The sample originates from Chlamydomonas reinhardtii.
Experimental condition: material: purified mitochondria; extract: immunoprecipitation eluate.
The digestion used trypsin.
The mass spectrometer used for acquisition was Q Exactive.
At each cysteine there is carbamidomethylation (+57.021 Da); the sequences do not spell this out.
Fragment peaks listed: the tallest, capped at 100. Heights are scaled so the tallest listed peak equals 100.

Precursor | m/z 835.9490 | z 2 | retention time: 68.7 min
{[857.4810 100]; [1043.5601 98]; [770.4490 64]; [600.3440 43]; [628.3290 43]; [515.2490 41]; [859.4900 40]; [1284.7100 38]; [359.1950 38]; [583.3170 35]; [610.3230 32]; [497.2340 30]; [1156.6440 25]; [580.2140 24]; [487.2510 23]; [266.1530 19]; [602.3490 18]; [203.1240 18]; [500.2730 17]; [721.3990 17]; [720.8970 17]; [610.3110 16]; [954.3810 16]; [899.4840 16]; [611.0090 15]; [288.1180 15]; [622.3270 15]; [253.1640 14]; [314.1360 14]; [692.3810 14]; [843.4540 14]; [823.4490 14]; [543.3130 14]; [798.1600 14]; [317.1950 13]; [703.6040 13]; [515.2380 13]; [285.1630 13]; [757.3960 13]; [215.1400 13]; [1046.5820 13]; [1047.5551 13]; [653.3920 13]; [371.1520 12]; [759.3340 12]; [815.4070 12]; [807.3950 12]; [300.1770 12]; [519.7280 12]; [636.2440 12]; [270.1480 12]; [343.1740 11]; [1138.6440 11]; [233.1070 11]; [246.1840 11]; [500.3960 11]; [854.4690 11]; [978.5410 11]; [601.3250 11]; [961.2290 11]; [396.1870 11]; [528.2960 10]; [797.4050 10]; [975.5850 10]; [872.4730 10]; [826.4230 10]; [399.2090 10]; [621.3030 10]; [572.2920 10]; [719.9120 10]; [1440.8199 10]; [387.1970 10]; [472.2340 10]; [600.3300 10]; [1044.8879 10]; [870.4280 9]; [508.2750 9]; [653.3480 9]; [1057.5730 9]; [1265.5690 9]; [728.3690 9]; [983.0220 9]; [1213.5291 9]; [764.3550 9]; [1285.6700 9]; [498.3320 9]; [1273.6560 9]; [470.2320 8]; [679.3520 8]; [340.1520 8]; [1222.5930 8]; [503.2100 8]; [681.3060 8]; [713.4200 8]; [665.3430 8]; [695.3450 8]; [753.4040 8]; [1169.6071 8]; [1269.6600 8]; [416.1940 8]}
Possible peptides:
1) TEGVGALWSGLGPSLAR [99%]
Modifications: none; Matched intensity: 40%; Backbone bonds with an ion: 9 of 16; Protein: Mitochondrial substrate carrier protein (CHLRE_15g641200v5, A8JHJ5); Position in protein: 87-103; Protein's organism: Chlamydomonas reinhardtii; Precursor neutral mass: 1669.883 Da; Order not fixed by the main ion series: T1-E2, G5-A6, G12-R17
Peak assignments: 600.3440 -> y6+ | 713.4200 -> y7+ | 770.4490 -> y8+ | 857.4810 -> y9+ | 1043.5601 -> y10+ | 1156.6440 -> y11+ | 1284.7100 -> y13+ | 692.3810 -> y14++ | 720.8970 -> y15++ | 288.1180 -> b3+ | 515.2490 -> b6+ | 628.3290 -> b7+ | 583.3170 -> y6-NH3+ | 1138.6440 -> y11-H2O+ | 497.2340 -> b6-H2O+ | 610.3230 -> b7-H2O+ | 487.2510 -> a6+ | 600.3300 -> a7+ | 721.3990 -> y15++ iso1